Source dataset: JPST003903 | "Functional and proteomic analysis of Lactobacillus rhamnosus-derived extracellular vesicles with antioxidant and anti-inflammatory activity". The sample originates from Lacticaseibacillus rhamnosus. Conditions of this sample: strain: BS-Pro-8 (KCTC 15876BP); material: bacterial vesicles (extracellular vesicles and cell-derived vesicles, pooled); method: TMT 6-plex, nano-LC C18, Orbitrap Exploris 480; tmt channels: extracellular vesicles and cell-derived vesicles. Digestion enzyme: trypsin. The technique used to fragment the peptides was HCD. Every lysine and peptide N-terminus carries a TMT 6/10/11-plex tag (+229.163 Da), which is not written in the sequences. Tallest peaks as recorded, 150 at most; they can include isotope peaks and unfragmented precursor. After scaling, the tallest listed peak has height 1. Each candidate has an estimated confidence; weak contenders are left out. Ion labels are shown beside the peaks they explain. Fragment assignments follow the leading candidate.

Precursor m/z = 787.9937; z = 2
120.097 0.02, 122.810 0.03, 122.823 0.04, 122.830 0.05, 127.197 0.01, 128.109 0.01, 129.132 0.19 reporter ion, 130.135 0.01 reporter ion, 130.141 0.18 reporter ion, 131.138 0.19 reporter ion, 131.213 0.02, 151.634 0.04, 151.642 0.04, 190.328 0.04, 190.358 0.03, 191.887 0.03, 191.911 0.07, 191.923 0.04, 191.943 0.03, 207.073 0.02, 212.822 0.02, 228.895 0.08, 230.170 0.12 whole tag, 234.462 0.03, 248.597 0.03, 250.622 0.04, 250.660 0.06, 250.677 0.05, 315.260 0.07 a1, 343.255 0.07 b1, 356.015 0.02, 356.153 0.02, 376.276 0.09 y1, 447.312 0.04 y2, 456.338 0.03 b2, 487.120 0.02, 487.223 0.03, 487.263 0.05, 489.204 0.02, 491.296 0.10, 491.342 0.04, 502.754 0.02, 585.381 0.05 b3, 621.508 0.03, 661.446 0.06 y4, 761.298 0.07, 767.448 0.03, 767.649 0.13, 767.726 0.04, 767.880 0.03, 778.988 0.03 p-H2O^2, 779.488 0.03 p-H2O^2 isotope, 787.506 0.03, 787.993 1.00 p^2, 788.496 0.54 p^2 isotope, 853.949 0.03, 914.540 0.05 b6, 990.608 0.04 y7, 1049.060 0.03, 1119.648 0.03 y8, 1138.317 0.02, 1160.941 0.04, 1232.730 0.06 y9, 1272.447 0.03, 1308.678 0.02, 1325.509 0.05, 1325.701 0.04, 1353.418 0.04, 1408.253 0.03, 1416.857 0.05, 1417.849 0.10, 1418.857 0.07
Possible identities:
- ILELTDTIAK - almost certain
Calculated mass: 1573.9697 Da | Precursor error: +2.0 ppm | Matched intensity: 58% | Cleavages seen: 6 of 9 | From protein: Elongation factor 4 (lepA, A0AAQ2RWW1) | Location: 33-42 | Protein's organism: Lacticaseibacillus rhamnosus | Precursor neutral mass: 1573.973 Da | Order not shown by the fragments: L4-D6, T7-I8